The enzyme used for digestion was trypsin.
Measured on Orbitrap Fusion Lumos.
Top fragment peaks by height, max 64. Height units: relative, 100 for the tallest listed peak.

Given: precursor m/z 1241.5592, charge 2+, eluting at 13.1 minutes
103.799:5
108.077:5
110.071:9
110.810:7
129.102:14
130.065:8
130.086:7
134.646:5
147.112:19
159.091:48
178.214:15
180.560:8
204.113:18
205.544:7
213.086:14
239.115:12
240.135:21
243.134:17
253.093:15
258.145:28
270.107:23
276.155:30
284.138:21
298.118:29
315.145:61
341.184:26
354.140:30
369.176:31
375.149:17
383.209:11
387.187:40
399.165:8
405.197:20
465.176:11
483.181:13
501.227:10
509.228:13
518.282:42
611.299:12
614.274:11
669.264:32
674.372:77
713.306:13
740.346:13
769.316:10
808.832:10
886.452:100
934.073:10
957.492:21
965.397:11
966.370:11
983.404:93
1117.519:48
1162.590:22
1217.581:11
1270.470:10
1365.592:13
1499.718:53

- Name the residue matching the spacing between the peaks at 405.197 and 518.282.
  Observed 113.085, residue mass 113.084, matched to leucine or isoleucine (L/I).

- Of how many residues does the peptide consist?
  20 residues in total.

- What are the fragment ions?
  y8 886.452 | b7 983.404 | y6 674.372 | b2 315.145 | y13 1499.718 | imm. W 159.091 | y10 1117.519 | y4 518.282 | y3-H2O 387.187 | int(PDGV) 369.176 | y2 276.155 | int(THD) 354.140 | b2-NH3 298.118 | y2-H2O 258.145 | int(PDG) 270.107 | y9 957.492 | int(PW) 284.138 | y3 405.197 | y1 147.112 | int(LE) 243.134 | int(HD) 253.093 | y1-H2O 129.102 | int(DP) 213.086 | b5-H2O 713.306 | int(ETHD) 483.181 | b10 1365.592 | int(TH) 239.115 | int(PDGVLE) 611.299 | int(PWVC[+57.0215]A) 614.274 | b7-NH3 966.370 | b7-H2O 965.397 | int(PWV) 383.209 | b3 501.227 | imm. H 110.071 | int(DPW) 399.165 | y1-NH3 130.086

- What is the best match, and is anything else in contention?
  WQWETHDPWVC[+57.0215]APDGVLEEK (confidence 99%)

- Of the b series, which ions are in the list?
  b2, b3, b7 and b10.

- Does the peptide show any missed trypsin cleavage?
  No.